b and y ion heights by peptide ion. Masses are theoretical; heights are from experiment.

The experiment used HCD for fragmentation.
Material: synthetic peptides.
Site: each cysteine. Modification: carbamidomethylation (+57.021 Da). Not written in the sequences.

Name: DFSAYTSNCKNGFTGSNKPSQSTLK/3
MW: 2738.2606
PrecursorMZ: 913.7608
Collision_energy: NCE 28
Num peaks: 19
147.113 83 y1
263.103 354 b2
350.135 270 b3
421.172 208 b4
448.277 62 y4
573.809 83 y11++
584.235 104 b5
760.420 708 y7
783.400 62 y15++
888.515 83 y8
927.462 125 y17++
984.484 187 y18++
1028.000 583 y19++
1078.524 999 y20++
1146.611 166 y11
1160.055 583 y21++
1195.574 354 y22++
1239.090 291 y23++
1247.659 166 y12

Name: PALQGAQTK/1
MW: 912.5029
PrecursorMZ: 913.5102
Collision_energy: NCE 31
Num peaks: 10
169.097 280 b2
282.181 350 b3
376.219 270 y3
410.240 809 b4
504.278 999 y5
538.298 480 b6
632.336 420 y6
666.357 609 b7
745.420 480 y7
767.405 310 b8

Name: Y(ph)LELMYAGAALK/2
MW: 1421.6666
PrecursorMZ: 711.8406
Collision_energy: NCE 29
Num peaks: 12
147.113 220 y1
260.197 80 y2
331.234 130 y3
357.121 999 b2
459.293 240 y5
486.164 300 b3
530.330 440 y6
599.248 120 b4
693.393 769 y7
824.433 909 y8
937.518 799 y9
1066.560 579 y10

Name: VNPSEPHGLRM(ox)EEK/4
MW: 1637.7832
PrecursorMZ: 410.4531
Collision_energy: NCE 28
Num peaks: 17
147.113 80 y1
214.119 240 b2
276.155 70 y2
371.522 140 y9+++
398.203 10 b4
411.213 50 y6++
439.724 80 y7++
443.547 20 y11+++
475.898 999 y12+++
508.253 130 y8++
527.246 10 b5
556.779 559 y9++
617.803 10 b11++
621.301 130 y10++
664.817 599 y11++
713.343 40 y12++
878.440 40 y7

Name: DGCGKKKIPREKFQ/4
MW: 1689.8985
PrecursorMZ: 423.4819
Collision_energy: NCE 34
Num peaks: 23
147.076 340 y1
173.056 90 b2
294.145 60 y2
333.086 30 b3
349.210 20 y8+++
387.700 20 b7++
391.908 30 y9+++
402.722 210 y6++
423.896 10 b11+++
434.607 20 y10+++
444.242 20 b8++
453.614 310 y11+++
459.264 150 y7++
506.957 320 y12+++
515.617 40 b13+++
523.311 140 y8++
525.964 999 y13+++
587.359 150 y9++
651.406 20 y10++
679.917 100 y11++
804.436 160 y6
917.520 30 y7
1045.615 10 y8

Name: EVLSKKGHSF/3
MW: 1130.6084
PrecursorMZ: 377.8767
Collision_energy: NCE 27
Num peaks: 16
166.086 260 y1
229.118 20 b2
253.118 240 y2
288.150 10 y5++
352.198 130 y6++
390.177 20 y3
395.714 999 y7++
429.234 30 b4
440.256 80 b8++
447.199 80 y4
452.256 919 y8++
483.772 470 b9++
501.790 90 y9++
575.294 220 y5
703.389 70 y6
790.421 140 y7

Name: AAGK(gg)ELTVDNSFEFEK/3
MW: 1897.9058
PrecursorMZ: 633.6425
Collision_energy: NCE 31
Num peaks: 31
143.081 380 b2
147.113 200 y1
200.103 30 b3
276.155 140 y2
342.687 20 b6++
350.171 20 y5++
393.211 80 b7++
423.224 440 y3
442.241 110 b4
450.709 10 y7++
500.259 70 b9++
552.266 330 y4
557.756 10 y9++
571.283 190 b5
600.796 30 b11++
684.367 320 b6
699.335 500 y5
785.415 490 b7
786.367 500 y6
812.386 10 b14++
850.412 40 y13++
878.923 80 y14++
884.484 130 b8
900.410 509 y7
914.442 30 y15++
1015.437 999 y8
1113.553 20 b10
1114.505 270 y9
1215.553 180 y10
1328.637 60 y11
1457.679 50 y12

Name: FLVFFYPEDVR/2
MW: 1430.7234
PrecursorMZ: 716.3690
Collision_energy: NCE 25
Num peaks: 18
175.119 20 y1
261.160 999 b2
274.187 180 y2
360.228 440 b3
389.214 20 y3
389.690 10 y6++
463.224 10 y7++
507.297 110 b4
518.257 10 y4
536.759 40 y8++
586.293 40 y9++
615.310 509 y5
654.365 60 b5
778.373 450 y6
817.428 40 b6
925.441 460 y7
1072.510 529 y8
1171.578 230 y9

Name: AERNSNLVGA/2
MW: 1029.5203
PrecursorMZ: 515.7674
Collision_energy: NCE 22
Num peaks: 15
147.076 440 y2
201.087 20 b2
246.145 260 y3
336.657 40 b6++
357.188 10 b3
359.229 20 y4
393.199 749 b7++
442.733 729 b8++
471.244 210 b9++
558.263 10 b5
672.306 120 b6
785.390 999 b7
830.448 10 y8
884.458 480 b8
941.480 10 b9

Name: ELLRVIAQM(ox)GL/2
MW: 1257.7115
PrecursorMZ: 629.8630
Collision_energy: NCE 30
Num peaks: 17
132.102 360 y1
189.123 320 y2
243.134 470 b2
336.159 819 y3
462.287 160 b8++
464.217 60 y4
512.319 150 b4
535.254 180 y5
535.805 190 b9++
611.388 260 b5
724.472 979 b6
795.509 659 b7
903.508 90 y8
923.567 999 b8
1016.592 140 y9
1070.603 150 b9
1127.624 170 b10

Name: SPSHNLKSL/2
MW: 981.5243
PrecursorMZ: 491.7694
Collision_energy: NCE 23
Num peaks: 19
132.102 60 y1
185.092 150 b2
219.134 829 y2
272.124 50 b3
347.229 150 y3
356.211 90 y6++
382.706 529 b7++
399.727 589 y7++
409.183 100 b4
426.222 999 b8++
448.253 430 y8++
460.313 50 y4
523.226 140 b5
574.356 150 y5
636.310 509 b6
711.415 160 y6
764.405 849 b7
798.447 300 y7
851.437 40 b8